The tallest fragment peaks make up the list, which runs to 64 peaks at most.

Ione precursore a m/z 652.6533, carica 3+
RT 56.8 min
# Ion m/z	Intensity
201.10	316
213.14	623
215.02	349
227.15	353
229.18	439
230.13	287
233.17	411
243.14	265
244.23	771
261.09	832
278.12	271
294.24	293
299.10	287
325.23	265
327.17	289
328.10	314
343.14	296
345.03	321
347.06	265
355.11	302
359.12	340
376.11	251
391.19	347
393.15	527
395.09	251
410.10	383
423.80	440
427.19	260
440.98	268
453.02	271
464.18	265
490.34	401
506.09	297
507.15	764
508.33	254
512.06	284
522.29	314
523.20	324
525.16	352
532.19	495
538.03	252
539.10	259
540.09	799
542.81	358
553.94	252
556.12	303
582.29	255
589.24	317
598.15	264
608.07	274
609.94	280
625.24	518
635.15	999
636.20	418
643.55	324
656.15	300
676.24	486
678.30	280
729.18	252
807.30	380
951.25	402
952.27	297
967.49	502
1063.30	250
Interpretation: MEQIGLIGYGSMADMIAR (prob. 0.90)
Elemental formula: C83H138N22O26S3 | Precursor mass error: +3.4 ppm | Share of listed intensity explained: 15% | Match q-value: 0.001 | Source protein: Pyrroline-5-carboxylate reductase 3 (proG, Q00777) | Protein positions: 1-18 | Species: Bacillus subtilis | Observed mass: 1954.938 Da | Order not fixed by the main ion series: M1-E2, Q3-Y9, A13-D14, I16-R18
Explained peaks: 261.09 is b2; 359.12 is y3; 490.34 is y4; 532.19 is b10^2; 676.24 is y6; 807.30 is y7; 951.25 is y9; 952.27 is y9 isotope

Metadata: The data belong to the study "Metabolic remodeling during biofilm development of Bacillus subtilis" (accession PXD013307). Source species: Bacillus subtilis subsp. subtilis NCIB 3610 = ATCC 6051 = DSM 10. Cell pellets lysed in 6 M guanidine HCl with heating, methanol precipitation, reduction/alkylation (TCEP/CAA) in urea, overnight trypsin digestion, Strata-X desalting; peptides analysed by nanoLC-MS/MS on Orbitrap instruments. The sample: strain: NCIB 3610; material: pellicle biofilm cells; time: 28 h. Protein digestion was performed with trypsin. MS/MS fragmentation: HCD. Fragment tolerance: 0.5 m/z.